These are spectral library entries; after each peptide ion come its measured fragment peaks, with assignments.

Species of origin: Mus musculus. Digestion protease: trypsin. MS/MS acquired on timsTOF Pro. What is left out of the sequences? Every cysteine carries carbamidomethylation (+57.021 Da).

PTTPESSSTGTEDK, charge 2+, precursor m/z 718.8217
282.146	3	b3-H2O
300.156	2	b3
391.193	2	?
503.247	1	?
504.269	2	?
526.252	1	b5
545.231	1	?
587.249	1	?
599.280	1	?
602.267	1	?
620.275	1	?
633.321	2	?
650.299	1	y6
660.301	1	?
668.822	2	?
682.321	1	?
686.826	2	?
700.322	1	b7
709.817	2	parent-H2O²⁺
737.330	2	y7
824.363	2	y8
848.408	4	?
911.397	3	y9
935.441	7	?
1022.477	5	?
1040.438	2	y10
1119.488	3	y11-H2O
1136.523	2	?
1137.491	25	y11
1177.518	1	?
1206.518	4	?
1220.505	7	?
1223.558	13	?
1238.539	12	y12
1340.623	3	?
1375.606	3	?
1400.592	8	?
1403.622	2	?
1417.623	4	?
1419.655	15	?
1422.622	1	?
1436.638	100	parent
1439.624	25	?
Confidence: 99%